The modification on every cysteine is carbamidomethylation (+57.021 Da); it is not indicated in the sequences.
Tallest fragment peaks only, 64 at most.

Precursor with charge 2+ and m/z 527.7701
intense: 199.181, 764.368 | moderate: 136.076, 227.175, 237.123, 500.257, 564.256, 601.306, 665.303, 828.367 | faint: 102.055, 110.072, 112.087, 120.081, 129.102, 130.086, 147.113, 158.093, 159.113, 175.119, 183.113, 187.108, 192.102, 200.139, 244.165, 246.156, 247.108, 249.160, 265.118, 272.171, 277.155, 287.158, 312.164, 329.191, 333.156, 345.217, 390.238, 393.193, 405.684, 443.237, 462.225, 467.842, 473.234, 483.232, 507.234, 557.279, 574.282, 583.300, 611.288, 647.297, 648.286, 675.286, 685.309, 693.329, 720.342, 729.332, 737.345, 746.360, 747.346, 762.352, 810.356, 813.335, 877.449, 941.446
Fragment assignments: y1 at 175.119; y2 at 246.156; y3 at 393.193; y4 at 507.234; y5 at 564.256; y6 at 665.303; y6++ at 333.156; y7 at 828.367; y8 at 941.446; b2 at 227.175; b3 at 390.238; y1-NH3 at 158.093; y3-CH4SO at 329.191; y4-CH4SO at 443.237; y5-CH4SO at 500.257; y6-CH4SO at 601.306; y6-H2O at 647.297; y7-CH4SO at 764.368; y7-H2O at 810.356; y7-H2O++ at 405.684; y8-CH4SO at 877.449; y8-H2O++ at 462.225; a2 at 199.181; int(YT-CO) at 237.123; int(YT-H2O) at 247.108; int(IY-CO) at 249.160; int(YT) at 265.118; int(IY) at 277.155; imm R-NH3 at 112.087; imm Y at 136.076
Rank 1: LIYTGNM(+15.99)AR
Match probability: 0.99
Close rivals: n/a
Modified residues: oxidation on M7; Elemental formula: C45H75N13O14S; Calculated monoisotopic mass: 1053.5277 Da; Precursor mass error: -2.0 ppm; Share of listed intensity explained: 86%; Backbone bonds with an ion: 8 of 8; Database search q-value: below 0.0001; Taxon: Homo sapiens

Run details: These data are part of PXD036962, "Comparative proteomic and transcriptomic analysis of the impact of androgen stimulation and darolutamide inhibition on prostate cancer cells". In terms of species, the sample is from Homo sapiens. Recorded for this sample: strain: VCaP; material: prostate cancer cell line. Digest: trypsin. Mass spectrometer Q Exactive Plus, fragmentation HCD.